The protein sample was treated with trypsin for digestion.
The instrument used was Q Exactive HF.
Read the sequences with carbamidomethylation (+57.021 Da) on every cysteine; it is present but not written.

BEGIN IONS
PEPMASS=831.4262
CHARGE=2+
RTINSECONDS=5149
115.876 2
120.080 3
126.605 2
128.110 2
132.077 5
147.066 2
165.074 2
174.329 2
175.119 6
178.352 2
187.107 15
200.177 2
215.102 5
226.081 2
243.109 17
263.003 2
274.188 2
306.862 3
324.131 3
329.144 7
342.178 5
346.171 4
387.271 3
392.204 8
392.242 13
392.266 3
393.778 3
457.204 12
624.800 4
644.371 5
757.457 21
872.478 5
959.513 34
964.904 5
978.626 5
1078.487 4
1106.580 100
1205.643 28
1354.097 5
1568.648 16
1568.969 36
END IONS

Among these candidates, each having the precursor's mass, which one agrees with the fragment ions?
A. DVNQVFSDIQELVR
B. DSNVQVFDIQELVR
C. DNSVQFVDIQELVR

The answer is A. Matching the b and y ions to the spectrum gives 12 for A, 6 for B and 6 for C.

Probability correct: 0.99
Peak annotations:
y1 +R: 175.119
y2 +V: 274.188
y3 +L: 387.271
y5 +QE: 644.371
y6 +I: 757.457
y7 +D: 872.478
y8 +S: 959.513
y9 +F: 1106.580
y10 +V: 1205.643
b2 +DV: 215.102
b3 +N: 329.144
b4 +Q: 457.204
a2: 187.107
int. NQ: 243.109
int. VNQ: 342.178
Imm-F: 120.080